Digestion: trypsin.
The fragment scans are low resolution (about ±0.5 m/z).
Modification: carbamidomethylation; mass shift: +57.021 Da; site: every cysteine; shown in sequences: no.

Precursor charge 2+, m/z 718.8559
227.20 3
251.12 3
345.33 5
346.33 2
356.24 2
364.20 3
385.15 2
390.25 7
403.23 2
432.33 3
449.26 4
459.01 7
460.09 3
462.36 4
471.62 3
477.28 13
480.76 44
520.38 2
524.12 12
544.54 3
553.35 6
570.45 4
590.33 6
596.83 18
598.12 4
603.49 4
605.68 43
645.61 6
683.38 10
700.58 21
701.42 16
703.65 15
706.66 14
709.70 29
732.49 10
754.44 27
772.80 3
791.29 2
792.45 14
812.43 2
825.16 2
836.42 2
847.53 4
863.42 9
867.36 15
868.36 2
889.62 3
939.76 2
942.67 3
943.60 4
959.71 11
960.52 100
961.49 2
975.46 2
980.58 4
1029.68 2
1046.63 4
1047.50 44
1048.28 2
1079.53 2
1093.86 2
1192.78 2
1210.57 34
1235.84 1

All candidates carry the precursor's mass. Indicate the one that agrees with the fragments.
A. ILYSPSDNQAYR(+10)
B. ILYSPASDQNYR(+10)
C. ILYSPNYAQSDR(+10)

B = ILYSPASDQNYR(+10).

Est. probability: 0.99
Assignments: b2 (227.20), b3 (390.25), y7^2 (432.33), a4 (449.26), y3 (462.36), b4 (477.28), y8^2 (480.76), y9^2 (524.12), y4 (590.33), y10-H2O^2 (596.83), y10^2 (605.68), precursor-H2O^2 (709.70), b7 (732.49), y6 (792.45), b8 (847.53), y7 (863.42), y8 (960.52), y8 13C (961.49), b9 (975.46), y9 (1047.50), y10 (1210.57)